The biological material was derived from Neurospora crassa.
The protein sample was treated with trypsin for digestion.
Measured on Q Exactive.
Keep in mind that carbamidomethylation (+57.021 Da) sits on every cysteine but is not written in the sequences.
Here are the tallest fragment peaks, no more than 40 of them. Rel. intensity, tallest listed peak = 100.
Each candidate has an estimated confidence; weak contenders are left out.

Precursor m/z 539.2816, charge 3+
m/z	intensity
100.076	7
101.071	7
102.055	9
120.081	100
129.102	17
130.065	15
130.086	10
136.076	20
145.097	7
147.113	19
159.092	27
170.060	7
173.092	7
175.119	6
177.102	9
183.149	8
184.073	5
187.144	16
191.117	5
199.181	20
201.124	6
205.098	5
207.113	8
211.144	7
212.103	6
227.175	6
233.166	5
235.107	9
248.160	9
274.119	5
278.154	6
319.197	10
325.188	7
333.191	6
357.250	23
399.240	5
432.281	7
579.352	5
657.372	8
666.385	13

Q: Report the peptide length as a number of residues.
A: Length: 14 residues.

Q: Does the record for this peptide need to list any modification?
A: No modification to report.

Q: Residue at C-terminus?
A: Lysine, written K.

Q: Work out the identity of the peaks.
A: y1 +K at 147.11, y2 +T at 248.16, y3 +A at 319.20, y4 +L at 432.28, y5 +F at 579.35, y6 +S at 666.39, b2 +LI at 227.18, y1-H2O at 129.10, y1-NH3 at 130.09, a2 at 199.18, int(AT-CO) at 145.10, int(AT) at 173.09, int(SF-CO) at 207.11, int(SF) at 235.11, int(WS) at 274.12, imm E at 102.06, imm F at 120.08, imm W at 159.09

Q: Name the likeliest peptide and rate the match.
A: LIWSSSFESFLATK
Assignment confidence: 99%

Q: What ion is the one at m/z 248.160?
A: m/z: 248.160 | Ion: y2 | Description: the last 2 residues (TK), charge 1+

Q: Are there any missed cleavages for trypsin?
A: None were missed.

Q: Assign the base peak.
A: The ion imm F gives the peak at m/z 120.081; it corresponds to the immonium ion of phenylalanine.

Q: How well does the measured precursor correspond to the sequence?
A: theoretical_mz=539.2837; error=-3.9 ppm.